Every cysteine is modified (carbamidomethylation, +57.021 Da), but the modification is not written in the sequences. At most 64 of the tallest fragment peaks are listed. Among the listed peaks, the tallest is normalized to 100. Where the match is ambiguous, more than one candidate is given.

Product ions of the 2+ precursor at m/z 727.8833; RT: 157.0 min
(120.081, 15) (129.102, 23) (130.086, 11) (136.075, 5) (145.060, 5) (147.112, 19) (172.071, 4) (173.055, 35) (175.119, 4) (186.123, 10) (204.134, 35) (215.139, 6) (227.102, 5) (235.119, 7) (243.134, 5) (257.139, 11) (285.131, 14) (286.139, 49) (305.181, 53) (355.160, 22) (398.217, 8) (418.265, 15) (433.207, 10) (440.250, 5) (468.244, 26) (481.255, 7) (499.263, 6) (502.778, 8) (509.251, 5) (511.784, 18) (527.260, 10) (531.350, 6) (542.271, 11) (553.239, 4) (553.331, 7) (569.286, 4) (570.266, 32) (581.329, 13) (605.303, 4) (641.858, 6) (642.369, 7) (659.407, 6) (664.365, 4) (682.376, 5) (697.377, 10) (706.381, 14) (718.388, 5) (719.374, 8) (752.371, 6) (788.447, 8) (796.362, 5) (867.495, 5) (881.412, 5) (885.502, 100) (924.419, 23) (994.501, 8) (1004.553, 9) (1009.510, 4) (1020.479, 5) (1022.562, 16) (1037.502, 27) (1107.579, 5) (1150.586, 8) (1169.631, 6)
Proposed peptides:
1. [+43.0058]-Q[+0.9840]IFHPEQLITGK | 0.50
2. [+43.0058]-Q[+0.9840]LFHPEQLITGK | 0.50
The sequence fits with Ile and with Leu.
What each peak is (top candidate):
885.502	y8
305.181	y3
286.139	b2
173.055	b1
204.134	y2
570.266	b4
1037.502	b8
468.244	internal PEQL
924.419	b7
129.102	y1-H2O
355.160	internal PEQ
147.112	y1
511.784	y9 2+
1022.562	y9
120.081	immonium F
418.265	y4
285.131	internal FH
581.329	internal PEQLI
542.271	a4
257.139	internal FH-CO
130.086	y1-NH3
433.207	b3
186.123	y2-H2O
1004.553	y9-H2O
502.778	y9-H2O 2+
719.374	precursor-NH3 2+
1150.586	b9
398.217	internal IFH
788.447	y7
235.119	internal HP
215.139	internal IT
531.350	y5
659.407	y6
641.858	y11 2+
1169.631	y10
682.376	internal PEQLIT
796.362	b6
145.060	a1
867.495	y8-H2O
1020.479	b8-NH3
227.102	internal PE
1009.510	a8
553.239	b4-NH3

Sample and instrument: The sample was taken from Homo sapiens. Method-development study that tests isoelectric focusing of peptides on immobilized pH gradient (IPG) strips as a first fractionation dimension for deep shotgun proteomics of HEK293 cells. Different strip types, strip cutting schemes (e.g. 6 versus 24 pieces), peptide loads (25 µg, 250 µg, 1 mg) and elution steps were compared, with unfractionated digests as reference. Cleaved with trypsin. Peptide fragmentation: HCD.